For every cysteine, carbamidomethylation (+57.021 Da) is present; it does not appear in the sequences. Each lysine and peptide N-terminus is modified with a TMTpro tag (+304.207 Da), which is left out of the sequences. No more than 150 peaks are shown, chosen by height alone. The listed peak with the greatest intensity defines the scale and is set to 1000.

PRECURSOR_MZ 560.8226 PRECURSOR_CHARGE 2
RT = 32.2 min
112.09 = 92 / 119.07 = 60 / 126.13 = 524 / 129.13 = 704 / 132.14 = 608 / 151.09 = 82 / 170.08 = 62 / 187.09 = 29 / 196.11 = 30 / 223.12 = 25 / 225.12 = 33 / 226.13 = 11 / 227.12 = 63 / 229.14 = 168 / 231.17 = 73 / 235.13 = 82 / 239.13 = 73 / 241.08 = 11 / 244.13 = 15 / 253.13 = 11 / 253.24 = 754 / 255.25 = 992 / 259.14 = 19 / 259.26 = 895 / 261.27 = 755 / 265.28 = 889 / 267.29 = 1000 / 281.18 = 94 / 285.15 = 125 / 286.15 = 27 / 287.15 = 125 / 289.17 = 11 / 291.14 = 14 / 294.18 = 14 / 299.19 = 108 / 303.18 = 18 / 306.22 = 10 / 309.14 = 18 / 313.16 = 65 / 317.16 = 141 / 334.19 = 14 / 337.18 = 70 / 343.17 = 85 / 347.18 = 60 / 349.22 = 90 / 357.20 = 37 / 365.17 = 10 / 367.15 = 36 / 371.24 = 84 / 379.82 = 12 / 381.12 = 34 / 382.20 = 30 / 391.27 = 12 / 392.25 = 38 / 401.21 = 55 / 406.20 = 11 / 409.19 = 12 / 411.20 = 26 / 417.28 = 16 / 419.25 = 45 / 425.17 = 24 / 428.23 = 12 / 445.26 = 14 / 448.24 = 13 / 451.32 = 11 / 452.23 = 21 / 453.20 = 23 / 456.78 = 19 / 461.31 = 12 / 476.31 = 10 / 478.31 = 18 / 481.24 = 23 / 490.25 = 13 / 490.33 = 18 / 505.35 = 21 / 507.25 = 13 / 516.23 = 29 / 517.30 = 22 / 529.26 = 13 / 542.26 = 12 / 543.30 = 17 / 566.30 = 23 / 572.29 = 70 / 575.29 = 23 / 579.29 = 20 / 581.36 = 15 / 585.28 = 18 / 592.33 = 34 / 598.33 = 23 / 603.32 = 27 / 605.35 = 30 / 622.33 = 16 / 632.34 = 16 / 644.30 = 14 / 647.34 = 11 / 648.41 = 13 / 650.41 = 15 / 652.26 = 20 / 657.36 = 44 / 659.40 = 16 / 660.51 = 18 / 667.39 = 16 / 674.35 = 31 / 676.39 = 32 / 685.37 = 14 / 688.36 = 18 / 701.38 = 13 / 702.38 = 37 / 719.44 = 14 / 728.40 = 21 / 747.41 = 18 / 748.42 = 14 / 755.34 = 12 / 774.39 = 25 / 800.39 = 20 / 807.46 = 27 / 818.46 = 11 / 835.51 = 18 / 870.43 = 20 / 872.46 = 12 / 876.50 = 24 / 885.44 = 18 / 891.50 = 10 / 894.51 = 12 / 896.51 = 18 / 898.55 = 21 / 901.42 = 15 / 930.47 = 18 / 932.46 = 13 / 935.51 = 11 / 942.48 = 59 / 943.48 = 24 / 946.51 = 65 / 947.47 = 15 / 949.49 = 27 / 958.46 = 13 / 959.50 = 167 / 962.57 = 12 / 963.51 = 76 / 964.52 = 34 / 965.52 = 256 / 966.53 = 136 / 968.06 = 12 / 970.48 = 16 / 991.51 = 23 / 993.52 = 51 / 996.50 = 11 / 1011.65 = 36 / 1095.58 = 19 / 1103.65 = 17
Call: NVSAAAQR [65%]
Precursor neutral mass: 1119.631 Da
Peaks accounted for: 112.09 [Imm-R-NH3], 126.13 [reporter ion], 129.13 [reporter ion], 132.14 [reporter ion], 286.15 [y2-NH3], 303.18 [y2], 419.25 [b1], 490.33 [a2], 603.32 [y6], 605.35 [b3], 676.39 [b4], 685.37 [y7-NH3], 702.38 [y7], 747.41 [b5], 748.42 [b5 13C], 818.46 [b6], 946.51 [b7]

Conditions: Biological source: Cricetulus griseus. Sample conditions: run type: fraction series; strain: CHO-K1 GS; material: cells; extract: tryptic peptides, high pH reversed-phase fraction; fraction: fraction 2. Digestion protease: trypsin. For these measurements the instrument was timsTOF Pro.